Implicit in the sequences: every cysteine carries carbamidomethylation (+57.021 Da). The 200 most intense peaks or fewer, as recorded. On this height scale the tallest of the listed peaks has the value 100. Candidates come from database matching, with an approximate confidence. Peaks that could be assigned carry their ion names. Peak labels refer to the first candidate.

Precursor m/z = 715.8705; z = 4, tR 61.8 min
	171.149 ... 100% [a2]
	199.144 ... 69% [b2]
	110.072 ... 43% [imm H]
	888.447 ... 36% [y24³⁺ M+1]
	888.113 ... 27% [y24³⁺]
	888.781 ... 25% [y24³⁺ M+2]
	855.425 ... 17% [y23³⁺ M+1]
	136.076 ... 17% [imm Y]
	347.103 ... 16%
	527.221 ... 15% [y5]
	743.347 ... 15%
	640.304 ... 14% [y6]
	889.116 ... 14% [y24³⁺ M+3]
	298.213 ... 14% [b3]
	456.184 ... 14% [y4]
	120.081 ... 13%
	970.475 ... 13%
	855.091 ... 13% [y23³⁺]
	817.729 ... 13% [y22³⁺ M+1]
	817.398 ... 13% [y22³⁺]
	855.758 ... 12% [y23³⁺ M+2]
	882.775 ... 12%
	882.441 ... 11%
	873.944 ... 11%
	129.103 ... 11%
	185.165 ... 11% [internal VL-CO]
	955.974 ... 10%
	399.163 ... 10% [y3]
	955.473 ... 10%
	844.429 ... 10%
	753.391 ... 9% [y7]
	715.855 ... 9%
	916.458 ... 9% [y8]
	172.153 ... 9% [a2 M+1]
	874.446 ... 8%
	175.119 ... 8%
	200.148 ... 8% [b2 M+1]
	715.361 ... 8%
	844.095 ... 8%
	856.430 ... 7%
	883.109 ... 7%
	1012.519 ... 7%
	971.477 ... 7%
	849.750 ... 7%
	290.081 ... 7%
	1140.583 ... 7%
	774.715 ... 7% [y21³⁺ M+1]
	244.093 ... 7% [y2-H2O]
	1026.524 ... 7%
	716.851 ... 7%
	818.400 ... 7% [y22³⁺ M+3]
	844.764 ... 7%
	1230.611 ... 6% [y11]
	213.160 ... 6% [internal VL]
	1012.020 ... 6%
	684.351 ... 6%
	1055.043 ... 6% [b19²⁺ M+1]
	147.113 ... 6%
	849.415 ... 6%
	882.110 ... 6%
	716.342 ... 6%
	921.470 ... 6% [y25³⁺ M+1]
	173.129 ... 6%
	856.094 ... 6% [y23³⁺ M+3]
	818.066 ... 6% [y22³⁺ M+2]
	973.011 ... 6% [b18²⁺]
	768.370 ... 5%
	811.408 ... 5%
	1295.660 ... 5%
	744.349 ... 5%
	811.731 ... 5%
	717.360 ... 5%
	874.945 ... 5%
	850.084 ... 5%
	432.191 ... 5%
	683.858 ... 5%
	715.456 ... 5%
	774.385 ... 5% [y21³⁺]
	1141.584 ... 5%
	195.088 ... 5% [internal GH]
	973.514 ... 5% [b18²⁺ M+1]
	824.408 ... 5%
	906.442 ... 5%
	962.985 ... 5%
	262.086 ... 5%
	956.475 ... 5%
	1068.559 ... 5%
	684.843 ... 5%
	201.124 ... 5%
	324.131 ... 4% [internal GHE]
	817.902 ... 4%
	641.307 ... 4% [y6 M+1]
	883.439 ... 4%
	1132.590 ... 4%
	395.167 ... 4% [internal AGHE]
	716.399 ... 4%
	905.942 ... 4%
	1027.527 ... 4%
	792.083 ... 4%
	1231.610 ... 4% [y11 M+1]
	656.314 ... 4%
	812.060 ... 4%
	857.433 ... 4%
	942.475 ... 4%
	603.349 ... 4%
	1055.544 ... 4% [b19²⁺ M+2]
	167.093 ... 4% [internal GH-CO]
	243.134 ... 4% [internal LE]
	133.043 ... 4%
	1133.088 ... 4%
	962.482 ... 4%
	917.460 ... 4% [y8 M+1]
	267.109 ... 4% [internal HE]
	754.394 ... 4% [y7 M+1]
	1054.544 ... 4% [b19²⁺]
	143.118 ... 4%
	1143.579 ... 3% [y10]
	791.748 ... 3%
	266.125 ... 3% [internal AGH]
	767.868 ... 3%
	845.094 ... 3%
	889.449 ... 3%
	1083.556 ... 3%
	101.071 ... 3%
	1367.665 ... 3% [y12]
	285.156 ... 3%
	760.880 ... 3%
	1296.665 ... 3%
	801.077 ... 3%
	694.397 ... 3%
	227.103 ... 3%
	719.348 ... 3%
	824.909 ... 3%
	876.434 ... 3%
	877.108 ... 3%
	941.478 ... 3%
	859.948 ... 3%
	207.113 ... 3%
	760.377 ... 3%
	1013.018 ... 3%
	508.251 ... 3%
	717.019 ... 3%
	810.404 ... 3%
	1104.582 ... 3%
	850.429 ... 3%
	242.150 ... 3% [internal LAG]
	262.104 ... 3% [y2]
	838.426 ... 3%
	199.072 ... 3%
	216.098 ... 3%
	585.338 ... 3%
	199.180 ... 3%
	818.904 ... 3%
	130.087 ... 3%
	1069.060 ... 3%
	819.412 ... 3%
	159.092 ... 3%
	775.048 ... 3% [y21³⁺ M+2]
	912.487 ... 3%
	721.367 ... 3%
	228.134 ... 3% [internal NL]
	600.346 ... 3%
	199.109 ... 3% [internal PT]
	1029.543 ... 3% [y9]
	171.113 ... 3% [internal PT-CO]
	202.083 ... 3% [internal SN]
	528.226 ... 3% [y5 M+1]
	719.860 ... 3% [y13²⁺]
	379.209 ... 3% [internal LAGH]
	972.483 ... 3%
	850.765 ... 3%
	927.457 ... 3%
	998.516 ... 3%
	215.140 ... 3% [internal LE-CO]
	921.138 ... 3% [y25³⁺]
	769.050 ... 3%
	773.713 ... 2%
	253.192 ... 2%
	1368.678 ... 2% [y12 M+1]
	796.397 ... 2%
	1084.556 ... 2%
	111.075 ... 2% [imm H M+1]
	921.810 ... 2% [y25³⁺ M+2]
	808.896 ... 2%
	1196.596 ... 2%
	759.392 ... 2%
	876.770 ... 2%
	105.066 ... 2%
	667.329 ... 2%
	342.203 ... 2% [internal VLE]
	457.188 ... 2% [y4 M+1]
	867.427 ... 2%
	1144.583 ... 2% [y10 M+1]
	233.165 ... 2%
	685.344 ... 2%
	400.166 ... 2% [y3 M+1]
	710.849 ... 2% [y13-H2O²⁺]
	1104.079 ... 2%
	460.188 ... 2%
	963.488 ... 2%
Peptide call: VVVLESRPTENPTAHSNLYILAGHEN
Chance of being right: 99%
Modifications: none | Chemical formula: C125H198N36O41 | Mass error: +0.5 ppm | Explained intensity: 53% | From protein: Mitogen-activated protein kinase kinase kinase kinase 5 (MAP4K5, Q9Y4K4) | Position in protein: 819-844 | Protein's organism: Homo sapiens | Measured neutral mass: 2859.453 Da | Stretches of unproven order: S6-T13, E25-N26

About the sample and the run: The sample derives from Homo sapiens. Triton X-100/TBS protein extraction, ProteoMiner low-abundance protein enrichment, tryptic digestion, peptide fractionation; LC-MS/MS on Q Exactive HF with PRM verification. Experimental condition: material: bladder tissue; method: LC-MS/MS, Q Exactive HF. Fragmentation mode: HCD.